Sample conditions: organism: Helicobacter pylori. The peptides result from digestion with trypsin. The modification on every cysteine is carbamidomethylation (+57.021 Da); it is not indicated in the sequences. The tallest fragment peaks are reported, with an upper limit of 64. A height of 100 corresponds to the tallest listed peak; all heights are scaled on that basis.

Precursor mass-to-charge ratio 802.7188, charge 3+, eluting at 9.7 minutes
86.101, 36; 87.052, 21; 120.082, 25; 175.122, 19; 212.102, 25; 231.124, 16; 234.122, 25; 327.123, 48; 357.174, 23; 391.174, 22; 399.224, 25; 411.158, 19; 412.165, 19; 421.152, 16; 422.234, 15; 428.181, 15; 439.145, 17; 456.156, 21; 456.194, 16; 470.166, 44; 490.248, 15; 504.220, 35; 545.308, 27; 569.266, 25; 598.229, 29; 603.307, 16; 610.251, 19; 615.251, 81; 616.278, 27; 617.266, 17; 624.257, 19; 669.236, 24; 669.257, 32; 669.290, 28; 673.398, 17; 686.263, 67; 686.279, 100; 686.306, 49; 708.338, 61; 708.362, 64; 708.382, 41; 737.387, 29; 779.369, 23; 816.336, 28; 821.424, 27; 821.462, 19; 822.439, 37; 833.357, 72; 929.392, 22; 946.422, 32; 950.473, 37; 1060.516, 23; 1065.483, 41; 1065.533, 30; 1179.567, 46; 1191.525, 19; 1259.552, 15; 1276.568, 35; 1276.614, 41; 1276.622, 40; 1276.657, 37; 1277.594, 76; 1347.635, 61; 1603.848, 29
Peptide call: (pyro)-QFNNQAFLIAPNDELYEQIR
Match confidence: about even
Could also be: (pyro)-QFNNQAFLIAPNDEIYEQIR - about even
Measured neutral mass: 2405.135 Da
Annotated peaks, assuming the first:
120.082,F immonium
175.122,y1
470.166,b4-NH3
504.220,internal FNNQ
545.308,y4
598.229,b5-NH3
615.251,b5
669.257,b6-NH3
686.279,b6
708.362,y5
816.336,b7-NH3
821.462,y6
833.357,b7
1065.533,y8
1179.567,y9
1276.614,y10
1347.635,y11